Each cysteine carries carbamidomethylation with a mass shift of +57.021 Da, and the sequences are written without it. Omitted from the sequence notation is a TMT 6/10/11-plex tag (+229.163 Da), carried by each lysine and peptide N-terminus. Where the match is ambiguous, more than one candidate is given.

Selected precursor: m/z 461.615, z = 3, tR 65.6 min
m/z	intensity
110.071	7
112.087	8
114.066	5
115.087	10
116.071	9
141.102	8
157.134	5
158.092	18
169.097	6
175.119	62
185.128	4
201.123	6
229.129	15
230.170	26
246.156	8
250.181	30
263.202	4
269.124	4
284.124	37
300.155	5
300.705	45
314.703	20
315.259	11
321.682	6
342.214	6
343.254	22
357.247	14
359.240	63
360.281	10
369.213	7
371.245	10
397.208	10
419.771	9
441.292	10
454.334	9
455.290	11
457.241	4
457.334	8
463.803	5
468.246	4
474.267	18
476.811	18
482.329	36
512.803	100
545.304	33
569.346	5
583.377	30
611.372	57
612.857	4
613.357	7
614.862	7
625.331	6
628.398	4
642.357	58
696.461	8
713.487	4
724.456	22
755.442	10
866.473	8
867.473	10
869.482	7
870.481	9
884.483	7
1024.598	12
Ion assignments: 175.119 y1+ +R | 246.156 y2+ +A | 359.240 y3+ +L | 474.267 y4+ +D | 545.304 y5+ +A | 642.357 y6+ +P | 321.682 y6++ | 755.442 y7+ +L | 884.483 y8+ +E | 343.254 b1+ +L | 250.181 b2++ +R | 628.398 b3+ +E | 314.703 b3++ | 371.245 b4++ +L | 419.771 b5++ +P | 455.290 b6++ +A | 1024.598 b7+ +D | 512.803 b7++ | 569.346 b8++ +L | 158.092 y1-NH3+ | 229.129 y2-NH3+ | 342.214 y3-NH3+ | 457.241 y4-NH3+ | 625.331 y6-NH3+ | 866.473 y8-H2O+ | 482.329 b2-NH3+ | 611.372 b3-NH3+ | 724.456 b4-NH3+ | 315.259 a1+ | 141.102 int(PA-CO) | 157.134 int(LA-CO) | 169.097 int(PA) | 185.128 int(LA) | 284.124 int(PAD) | 300.155 int(ADL) | 397.208 int(LPAD) | 468.246 int(PADLA) | 112.087 immonium R-NH3 | 230.170 intact tag
Proposed peptide: LRELPADLAR (confident)
Molecular formula: C58[13C]4H108N17[15N]O17 | Intensity explained: 75% | Cleavages seen: 9 of 9 | Protein match: Leucine-rich repeat-containing protein 47 (Lrrc47, Q505F5) | Position in protein: 143-152

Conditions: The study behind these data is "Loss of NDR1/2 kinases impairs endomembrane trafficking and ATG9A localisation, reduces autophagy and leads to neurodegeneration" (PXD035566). Biological source: Mus musculus. Conditions of this sample: strain: C57BL/6J background; material: hippocampus; time: postnatal day 20; extract: total proteome (phospho-enrichment flow-through), high-pH reversed-phase fraction; tmt mix: 5 control and 5 Ndr1/2 double knockout hippocampi; fraction: high-pH fraction 4. Cleavage enzyme: trypsin. The instrument in this experiment was Orbitrap Eclipse; ions were fragmented by HCD.